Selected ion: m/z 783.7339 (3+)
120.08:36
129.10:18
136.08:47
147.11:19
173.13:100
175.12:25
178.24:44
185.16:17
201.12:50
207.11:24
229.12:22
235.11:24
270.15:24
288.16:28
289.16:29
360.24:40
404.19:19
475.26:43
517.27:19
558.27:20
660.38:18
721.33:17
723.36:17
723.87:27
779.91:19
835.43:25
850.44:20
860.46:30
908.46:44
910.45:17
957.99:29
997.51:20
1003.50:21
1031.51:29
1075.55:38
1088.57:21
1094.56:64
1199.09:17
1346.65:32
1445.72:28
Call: SLSFVEQLVEEDIAEGKN(+0.98)GKR (confidence 99%)
PTMs: deamidation on N18; Chemical formula: C101H165N27O37; Calculated monoisotopic mass: 2348.1860 Da; Error: -2.6 ppm; Explained intensity: 60%; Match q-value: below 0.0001; Observed mass: 2348.180 Da; Residues the ladder does not order: S1-L2, E6-Q7, D12-I13, A14-E15, G16-K17, G19-K20
Labelled peaks:
ion	m/z
imm F	120.08
a2	173.13
y1	175.12
b2	201.12
internal SF-CO	207.11
internal VE	229.12
internal SF	235.11
b3-H2O	270.15
b3	288.16
y3	360.24
y4	475.26
y6	660.38
y13 2+	723.36
y13 2+ 13C	723.87
y14 2+	779.91
y15-NH3 2+	835.43
y8	860.46
y16 2+	908.46
y17 2+	957.99
y10	1088.57
y12	1346.65
y13	1445.72

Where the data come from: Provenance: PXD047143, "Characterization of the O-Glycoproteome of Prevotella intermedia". Species: Prevotella intermedia ATCC 25611 = DSM 20706. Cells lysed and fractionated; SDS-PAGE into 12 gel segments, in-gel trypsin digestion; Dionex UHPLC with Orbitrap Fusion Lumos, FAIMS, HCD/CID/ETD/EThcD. Conditions of this sample: strain: ATCC 25611. Protease used: trypsin. Instrument | Orbitrap Fusion Lumos.